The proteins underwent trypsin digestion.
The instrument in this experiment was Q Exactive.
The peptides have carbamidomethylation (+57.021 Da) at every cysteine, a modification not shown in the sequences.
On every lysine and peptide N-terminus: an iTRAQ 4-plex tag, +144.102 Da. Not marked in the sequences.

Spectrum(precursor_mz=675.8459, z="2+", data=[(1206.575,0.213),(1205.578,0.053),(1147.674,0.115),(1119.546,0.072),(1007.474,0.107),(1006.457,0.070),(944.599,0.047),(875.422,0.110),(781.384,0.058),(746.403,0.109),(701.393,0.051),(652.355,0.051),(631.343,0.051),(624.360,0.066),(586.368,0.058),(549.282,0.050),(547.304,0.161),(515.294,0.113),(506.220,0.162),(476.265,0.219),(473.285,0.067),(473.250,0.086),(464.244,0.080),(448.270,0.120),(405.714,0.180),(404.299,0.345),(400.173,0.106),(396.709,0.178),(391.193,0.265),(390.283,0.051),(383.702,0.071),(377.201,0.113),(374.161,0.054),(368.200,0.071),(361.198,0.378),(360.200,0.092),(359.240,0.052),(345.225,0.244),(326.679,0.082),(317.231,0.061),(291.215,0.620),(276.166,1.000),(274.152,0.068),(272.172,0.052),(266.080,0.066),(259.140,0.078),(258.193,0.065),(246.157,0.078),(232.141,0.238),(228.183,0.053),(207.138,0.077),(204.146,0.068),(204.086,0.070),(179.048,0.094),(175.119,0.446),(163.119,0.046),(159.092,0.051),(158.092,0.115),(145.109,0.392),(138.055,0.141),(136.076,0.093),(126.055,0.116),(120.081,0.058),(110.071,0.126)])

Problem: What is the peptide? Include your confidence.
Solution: SLMAQAVN(+0.98)DTR
Assignment confidence: 99%

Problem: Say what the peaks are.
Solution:
- cleaved tag, 145.11
- y1-NH3, 158.09
- y1, 175.12
- a1, 204.15
- b1, 232.14
- y2-NH3, 259.14
- y2, 276.17
- a2, 317.23
- b2, 345.23
- y3, 391.19
- a3, 448.27
- b3, 476.27
- y4, 506.22
- b4, 547.30
- b6, 746.40
- y8, 875.42
- y9, 1006.46
- y10, 1119.55

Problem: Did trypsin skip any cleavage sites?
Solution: No, none.

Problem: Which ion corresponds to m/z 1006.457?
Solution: The annotation at m/z 1006.457 is y9, which stands for the last 9 residues (MAQAVNDTR), charge 1+.